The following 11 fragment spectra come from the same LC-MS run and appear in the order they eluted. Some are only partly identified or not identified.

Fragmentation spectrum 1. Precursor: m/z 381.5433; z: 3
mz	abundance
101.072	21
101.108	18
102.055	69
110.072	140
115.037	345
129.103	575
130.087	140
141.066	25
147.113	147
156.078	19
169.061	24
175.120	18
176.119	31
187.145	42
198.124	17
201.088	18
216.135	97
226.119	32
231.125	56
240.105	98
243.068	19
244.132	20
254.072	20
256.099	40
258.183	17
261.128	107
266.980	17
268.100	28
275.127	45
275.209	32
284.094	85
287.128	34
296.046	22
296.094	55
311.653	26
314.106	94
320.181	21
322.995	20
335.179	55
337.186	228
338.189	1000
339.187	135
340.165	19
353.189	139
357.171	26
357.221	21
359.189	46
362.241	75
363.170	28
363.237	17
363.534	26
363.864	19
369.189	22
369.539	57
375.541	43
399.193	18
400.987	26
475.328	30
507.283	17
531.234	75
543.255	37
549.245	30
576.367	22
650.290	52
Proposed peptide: EGDKHTLSKK
Assignment confidence: confident, 99%
Also possible: none
Modified residues: none; Precursor error: -0.9 ppm; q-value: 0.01
Ion assignments:
ion	m/z
y1	147.113
y2	275.209
y3	362.241
y4	475.328
y6(2+)	357.221
y1-H2O	129.103
y1-NH3	130.087
y2-NH3	258.183
b2-H2O	169.061
b5-H2O	549.245
b5-H2O(2+)	275.127
b6-H2O	650.290
a1	102.055
precursor-H2O(3+)	375.541
immonium K	101.108
immonium H	110.072

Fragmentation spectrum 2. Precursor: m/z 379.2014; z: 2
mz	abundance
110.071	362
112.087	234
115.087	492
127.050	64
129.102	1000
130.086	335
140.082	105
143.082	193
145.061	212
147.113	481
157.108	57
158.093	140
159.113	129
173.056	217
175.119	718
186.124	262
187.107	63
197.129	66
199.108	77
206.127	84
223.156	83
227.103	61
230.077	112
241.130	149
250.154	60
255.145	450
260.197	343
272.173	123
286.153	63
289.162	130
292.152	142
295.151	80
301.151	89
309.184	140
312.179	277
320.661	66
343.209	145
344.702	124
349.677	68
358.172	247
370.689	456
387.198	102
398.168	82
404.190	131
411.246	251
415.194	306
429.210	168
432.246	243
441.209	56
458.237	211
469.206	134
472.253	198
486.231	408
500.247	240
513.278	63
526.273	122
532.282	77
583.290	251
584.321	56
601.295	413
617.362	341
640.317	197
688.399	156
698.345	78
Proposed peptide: no reliable match

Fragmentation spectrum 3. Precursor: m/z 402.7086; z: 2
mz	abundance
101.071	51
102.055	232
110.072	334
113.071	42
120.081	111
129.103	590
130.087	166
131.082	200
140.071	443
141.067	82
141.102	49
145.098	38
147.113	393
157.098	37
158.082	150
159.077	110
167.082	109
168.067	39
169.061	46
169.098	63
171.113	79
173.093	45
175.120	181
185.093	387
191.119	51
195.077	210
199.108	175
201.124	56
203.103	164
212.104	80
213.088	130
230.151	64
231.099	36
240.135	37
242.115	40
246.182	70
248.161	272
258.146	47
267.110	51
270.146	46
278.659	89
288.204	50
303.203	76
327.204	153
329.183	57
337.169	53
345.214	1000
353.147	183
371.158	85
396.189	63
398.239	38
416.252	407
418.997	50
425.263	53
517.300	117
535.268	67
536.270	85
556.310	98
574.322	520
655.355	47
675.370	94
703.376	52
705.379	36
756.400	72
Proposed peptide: TEGELQK
Assignment confidence: unlikely, 35%
Also possible: TEQDALK, unlikely, 20%; TEKPSDK, unlikely, 10%
More than one sequence is compatible with the scan.
Ion assignments, assuming the first:
ion	m/z
y1	147.113
y4	517.300
y5	574.322
y6	703.376
b2	231.099
y1-H2O	129.103
y1-NH3	130.087
y2-NH3	258.146
y5-H2O	556.310
y5-H2O(2+)	278.659
b2-H2O	213.088
a2	203.103
immonium Q	101.071
immonium E	102.055

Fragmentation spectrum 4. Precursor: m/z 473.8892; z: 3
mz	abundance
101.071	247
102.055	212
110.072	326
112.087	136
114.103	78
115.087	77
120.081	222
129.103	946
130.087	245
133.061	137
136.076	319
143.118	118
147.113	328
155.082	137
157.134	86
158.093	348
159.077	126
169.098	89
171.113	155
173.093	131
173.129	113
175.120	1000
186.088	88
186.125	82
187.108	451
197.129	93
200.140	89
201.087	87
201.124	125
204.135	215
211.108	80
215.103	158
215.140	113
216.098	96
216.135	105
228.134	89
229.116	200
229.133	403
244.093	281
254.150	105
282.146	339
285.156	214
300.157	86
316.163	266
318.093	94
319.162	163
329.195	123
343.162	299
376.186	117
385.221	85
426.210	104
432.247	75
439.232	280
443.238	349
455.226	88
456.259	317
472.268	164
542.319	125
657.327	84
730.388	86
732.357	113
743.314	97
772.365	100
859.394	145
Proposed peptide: unknown

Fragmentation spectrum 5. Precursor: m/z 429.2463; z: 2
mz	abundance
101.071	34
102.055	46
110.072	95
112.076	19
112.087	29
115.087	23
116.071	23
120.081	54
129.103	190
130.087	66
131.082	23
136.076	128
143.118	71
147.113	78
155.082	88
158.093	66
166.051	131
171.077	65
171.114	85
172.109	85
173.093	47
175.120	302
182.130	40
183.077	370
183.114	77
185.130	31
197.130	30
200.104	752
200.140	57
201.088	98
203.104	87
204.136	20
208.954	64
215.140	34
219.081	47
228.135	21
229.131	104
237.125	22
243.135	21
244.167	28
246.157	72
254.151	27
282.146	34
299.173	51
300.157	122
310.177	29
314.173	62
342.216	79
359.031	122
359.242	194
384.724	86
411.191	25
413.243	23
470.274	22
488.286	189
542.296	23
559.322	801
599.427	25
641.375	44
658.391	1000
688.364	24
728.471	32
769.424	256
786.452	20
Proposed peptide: AQVAELAR
Assignment confidence: confident, 98%
Also possible: none
Modified residues: none; Precursor error: +1.6 ppm; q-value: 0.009
Ion assignments:
ion	m/z
y1	175.120
y2	246.157
y3	359.242
y4	488.286
y5	559.322
y6	658.391
y7	786.452
b2	200.104
b3	299.173
y1-NH3	158.093
y2-NH3	229.131
y3-NH3	342.216
y4-H2O	470.274
y5-NH3	542.296
y7-NH3	769.424
y7-H2O(2+)	384.724
b2-NH3	183.077
b3-NH3	282.146
a2	172.109
VA-CO internal	143.118
VA internal	171.114
AE-CO internal	173.093
LA internal	185.130
QV-CO internal	200.140
AE internal	201.088
EL-CO internal	215.140
QV internal	228.135
EL internal	243.135
VAE internal	300.157
AEL internal	314.173
VAEL internal	413.243
immonium Q	101.071
immonium E	102.055
immonium R-NH3	112.087

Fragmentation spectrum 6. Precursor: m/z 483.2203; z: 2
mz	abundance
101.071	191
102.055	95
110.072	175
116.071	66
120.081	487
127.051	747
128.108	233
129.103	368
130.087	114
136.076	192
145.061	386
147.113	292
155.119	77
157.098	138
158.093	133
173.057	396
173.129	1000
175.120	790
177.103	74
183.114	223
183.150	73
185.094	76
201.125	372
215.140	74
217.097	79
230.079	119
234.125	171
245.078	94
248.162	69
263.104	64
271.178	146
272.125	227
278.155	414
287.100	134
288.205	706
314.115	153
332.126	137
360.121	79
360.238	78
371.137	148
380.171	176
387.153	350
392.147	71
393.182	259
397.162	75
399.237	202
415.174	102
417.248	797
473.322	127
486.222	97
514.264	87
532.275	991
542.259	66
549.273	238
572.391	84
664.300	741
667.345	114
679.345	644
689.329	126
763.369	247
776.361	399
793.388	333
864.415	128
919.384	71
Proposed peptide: GDNFDEIR
Assignment confidence: probable, 95%
Also possible: none
Modified residues: none; Precursor error: +1.1 ppm; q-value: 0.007
Ion assignments:
ion	m/z
y1	175.120
y2	288.205
y3	417.248
y4	532.275
y5	679.345
y6	793.388
b2	173.057
b3	287.100
y1-NH3	158.093
y2-NH3	271.178
y3-H2O	399.237
y4-H2O	514.264
y6-NH3	776.361
a2	145.061
DN internal	230.079
DE internal	245.078
FD internal	263.104
FDE internal	392.147
immonium E	102.055
immonium F	120.081

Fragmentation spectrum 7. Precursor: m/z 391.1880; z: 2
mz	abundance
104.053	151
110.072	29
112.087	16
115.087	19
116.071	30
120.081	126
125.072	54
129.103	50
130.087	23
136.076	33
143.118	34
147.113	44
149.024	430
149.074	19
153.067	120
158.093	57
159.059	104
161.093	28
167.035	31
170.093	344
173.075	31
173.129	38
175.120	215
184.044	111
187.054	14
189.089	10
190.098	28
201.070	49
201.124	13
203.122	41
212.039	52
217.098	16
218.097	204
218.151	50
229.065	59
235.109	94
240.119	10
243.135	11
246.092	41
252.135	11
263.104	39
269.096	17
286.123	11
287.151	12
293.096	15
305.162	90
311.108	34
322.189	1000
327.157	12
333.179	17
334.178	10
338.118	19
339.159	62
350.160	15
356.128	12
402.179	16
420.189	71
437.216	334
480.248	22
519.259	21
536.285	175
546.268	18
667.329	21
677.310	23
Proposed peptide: unassigned

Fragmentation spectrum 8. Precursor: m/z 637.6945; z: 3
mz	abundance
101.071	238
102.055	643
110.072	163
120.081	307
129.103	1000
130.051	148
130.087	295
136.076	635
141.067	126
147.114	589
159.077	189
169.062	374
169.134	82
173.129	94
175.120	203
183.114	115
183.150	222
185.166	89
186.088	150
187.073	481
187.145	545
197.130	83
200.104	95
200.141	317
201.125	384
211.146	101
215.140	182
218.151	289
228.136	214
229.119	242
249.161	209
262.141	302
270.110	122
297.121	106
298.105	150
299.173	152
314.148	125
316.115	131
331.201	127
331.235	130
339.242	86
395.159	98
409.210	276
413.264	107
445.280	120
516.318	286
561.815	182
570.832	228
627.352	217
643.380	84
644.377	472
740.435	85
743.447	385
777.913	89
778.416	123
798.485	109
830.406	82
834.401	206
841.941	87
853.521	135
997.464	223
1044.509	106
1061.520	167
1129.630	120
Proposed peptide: EGEPLKKGDTLVQANLAK
Assignment confidence: confident, 99%
Also possible: none
Modified residues: none; Precursor error: +7.5 ppm; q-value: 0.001
Ion assignments:
ion	m/z
y1	147.114
y2	218.151
y3	331.235
y4	445.280
y5	516.318
y6	644.377
y7	743.447
y11	1129.630
y15(2+)	798.485
b2	187.073
b3	316.115
y1-H2O	129.103
y1-NH3	130.087
y2-H2O	200.141
y2-NH3	201.125
y6-NH3	627.352
b2-H2O	169.062
b3-H2O	298.105
b4-H2O	395.159
a1	102.055
a2	159.077
VQA internal	299.173
QAN internal	314.148
PLK internal	339.242
immonium Q	101.071

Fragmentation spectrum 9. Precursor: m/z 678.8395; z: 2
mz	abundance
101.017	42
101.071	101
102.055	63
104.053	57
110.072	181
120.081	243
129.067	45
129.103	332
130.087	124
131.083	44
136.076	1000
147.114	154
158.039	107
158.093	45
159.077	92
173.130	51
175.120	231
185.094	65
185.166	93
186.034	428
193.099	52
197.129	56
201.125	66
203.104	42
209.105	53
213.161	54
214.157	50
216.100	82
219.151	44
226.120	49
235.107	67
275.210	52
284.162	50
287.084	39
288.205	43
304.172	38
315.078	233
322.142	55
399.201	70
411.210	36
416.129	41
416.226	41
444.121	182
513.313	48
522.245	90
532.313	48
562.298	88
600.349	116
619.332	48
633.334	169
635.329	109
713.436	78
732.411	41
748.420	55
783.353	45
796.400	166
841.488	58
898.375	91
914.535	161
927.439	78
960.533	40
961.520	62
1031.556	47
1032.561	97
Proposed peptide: none found
Several fragments fit a peptide of similar m/z: AANHQIIGSSQMYATAQSR (3+), giving y1 175.120, b5 522.245, y5 562.298, y6 633.334, b6 635.329, y7 796.400, y8 927.439

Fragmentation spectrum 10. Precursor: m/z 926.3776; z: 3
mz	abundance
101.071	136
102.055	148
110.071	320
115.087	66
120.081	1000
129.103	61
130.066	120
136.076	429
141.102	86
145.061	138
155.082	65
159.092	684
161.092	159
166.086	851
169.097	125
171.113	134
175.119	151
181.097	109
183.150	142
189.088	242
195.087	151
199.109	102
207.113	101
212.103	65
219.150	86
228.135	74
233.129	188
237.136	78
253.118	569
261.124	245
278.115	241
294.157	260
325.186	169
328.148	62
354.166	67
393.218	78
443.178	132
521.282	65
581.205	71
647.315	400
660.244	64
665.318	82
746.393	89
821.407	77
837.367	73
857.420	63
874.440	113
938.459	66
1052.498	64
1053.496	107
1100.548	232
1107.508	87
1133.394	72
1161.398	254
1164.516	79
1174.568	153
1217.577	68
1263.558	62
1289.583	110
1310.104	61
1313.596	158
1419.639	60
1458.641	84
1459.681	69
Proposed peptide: not identified

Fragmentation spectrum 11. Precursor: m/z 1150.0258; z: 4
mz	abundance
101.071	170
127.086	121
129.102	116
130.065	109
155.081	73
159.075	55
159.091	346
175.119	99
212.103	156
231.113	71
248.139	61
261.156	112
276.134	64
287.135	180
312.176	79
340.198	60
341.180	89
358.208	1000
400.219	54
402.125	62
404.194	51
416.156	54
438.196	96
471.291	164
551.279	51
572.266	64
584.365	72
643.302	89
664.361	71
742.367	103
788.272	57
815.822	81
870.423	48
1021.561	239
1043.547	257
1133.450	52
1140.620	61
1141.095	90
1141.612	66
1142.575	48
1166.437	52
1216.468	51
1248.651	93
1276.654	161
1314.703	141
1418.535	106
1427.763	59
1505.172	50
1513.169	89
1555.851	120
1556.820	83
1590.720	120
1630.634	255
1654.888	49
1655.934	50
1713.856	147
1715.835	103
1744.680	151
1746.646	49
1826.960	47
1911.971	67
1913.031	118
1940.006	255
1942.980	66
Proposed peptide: unknown

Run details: Experimental condition: organism: human gut metagenome; material: feces; clinical group: healthy. Protease for the digest: trypsin. Mass spectrometer orbitrap, fragmentation HCD.